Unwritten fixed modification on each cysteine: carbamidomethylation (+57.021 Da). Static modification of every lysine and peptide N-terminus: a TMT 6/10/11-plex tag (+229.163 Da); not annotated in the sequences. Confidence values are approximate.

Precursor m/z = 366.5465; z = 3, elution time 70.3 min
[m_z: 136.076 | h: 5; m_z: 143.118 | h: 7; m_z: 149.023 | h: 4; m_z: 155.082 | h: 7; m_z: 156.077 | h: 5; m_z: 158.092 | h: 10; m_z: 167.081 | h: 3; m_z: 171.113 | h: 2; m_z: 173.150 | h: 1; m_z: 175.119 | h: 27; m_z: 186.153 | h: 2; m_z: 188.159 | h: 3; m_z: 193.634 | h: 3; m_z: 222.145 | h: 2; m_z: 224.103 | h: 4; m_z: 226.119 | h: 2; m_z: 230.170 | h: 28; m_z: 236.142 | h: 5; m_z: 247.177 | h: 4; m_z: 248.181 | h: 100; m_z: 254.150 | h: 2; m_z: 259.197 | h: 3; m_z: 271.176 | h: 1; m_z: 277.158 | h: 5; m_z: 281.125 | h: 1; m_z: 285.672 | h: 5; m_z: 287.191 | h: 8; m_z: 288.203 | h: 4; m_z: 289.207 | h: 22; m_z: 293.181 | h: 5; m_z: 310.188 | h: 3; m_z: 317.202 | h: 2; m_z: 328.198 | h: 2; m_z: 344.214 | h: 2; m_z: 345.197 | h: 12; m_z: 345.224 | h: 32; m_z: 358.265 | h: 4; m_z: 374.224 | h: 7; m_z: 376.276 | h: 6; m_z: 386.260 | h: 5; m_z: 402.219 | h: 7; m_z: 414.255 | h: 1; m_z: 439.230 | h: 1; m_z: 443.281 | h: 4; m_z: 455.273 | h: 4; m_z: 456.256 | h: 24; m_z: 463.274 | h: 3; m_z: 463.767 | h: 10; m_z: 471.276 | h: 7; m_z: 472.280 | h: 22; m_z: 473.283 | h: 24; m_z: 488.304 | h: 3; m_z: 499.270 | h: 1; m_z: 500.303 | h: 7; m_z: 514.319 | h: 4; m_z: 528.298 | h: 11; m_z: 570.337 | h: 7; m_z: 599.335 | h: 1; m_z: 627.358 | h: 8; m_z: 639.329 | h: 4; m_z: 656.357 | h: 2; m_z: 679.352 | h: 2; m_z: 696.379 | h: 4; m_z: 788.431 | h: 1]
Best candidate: GPSGPQGIR
Confidence: almost certain
Modified residues: only the fixed ones
Molecular formula: C44[13C]4H81N14[15N]O14
Calculated monoisotopic mass: 1096.6192 Da
Mass error: -1.4 ppm
Bond coverage: 7 of 8
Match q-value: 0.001
Source protein: Collagen alpha-2(I) chain (COL1A2, P08123)
Residues: 997-1005
Protein's organism: Homo sapiens
Precursor neutral mass: 1096.618 Da
Labelled peaks:
mz,ion
158.09,y1-17
175.12,y1
230.17,cleaved tag
259.20,a1
271.18,y2-17
277.16,y5-17(2+)
285.67,y5(2+)
287.19,b1
288.20,y2
328.20,y3-17
345.22,y3
443.28,a3
455.27,y4-18
456.26,y4-17
471.28,b3
473.28,y4
500.30,a4
528.30,b4
570.34,y5
627.36,y6
696.38,y7-18

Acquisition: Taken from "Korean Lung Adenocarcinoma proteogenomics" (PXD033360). The origin of the sample is Homo sapiens. Experimental condition: material: lung tissue; clinical group: never-smoker lung adenocarcinoma without EGFR or ALK alteration; extract: tryptic peptides, high-pH reversed-phase fraction, global proteome; fraction: 12. Digestion enzyme: trypsin. The instrument was Q Exactive, and the fragmentation method was HCD.